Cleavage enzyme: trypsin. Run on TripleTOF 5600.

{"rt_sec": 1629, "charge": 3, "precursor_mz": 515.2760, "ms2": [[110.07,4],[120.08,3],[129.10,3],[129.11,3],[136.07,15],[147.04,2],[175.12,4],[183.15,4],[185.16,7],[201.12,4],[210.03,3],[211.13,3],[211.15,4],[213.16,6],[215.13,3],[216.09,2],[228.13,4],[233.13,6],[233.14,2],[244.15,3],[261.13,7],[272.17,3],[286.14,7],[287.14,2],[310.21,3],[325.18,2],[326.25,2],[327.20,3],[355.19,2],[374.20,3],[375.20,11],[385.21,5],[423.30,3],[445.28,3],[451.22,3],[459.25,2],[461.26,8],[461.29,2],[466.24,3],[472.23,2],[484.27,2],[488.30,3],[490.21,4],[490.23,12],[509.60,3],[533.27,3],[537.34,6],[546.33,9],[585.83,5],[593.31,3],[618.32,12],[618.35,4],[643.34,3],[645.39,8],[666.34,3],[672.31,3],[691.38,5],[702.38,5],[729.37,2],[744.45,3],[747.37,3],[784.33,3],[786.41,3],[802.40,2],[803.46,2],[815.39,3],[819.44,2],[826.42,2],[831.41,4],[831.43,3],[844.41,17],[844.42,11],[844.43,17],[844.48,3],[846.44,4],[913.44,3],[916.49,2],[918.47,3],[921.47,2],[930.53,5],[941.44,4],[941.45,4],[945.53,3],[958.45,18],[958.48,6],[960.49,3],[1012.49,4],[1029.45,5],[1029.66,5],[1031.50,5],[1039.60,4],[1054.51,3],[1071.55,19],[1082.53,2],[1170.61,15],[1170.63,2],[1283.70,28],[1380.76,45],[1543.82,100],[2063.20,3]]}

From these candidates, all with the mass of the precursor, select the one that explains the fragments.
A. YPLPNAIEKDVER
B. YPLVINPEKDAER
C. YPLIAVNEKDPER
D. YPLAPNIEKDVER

It is B, YPLVINPEKDAER. b and y ion matches: 5 for A, 12 for B, 5 for C and 5 for D.

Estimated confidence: 99%
Peak labels: 175.12 -> y1+, 375.20 -> y3+, 490.23 -> y4+, 618.32 -> y5+, 747.37 -> y6+, 844.42 -> y7+, 958.45 -> y8+, 1071.55 -> y9+, 1170.61 -> y10+, 1283.70 -> y11+, 1380.76 -> y12+, 374.20 -> b3+, 287.14 -> y2-NH3+, 729.37 -> y6-H2O+, 826.42 -> y7-H2O+, 941.44 -> y8-NH3+, 1054.51 -> y9-NH3+, 233.13 -> a2+, 509.60 -> prec-NH3+++, 1543.82 -> prec+, 326.25 -> int. LVI, 327.20 -> int. VIN, 537.34 -> int. PLVIN, 136.07 -> immonium Y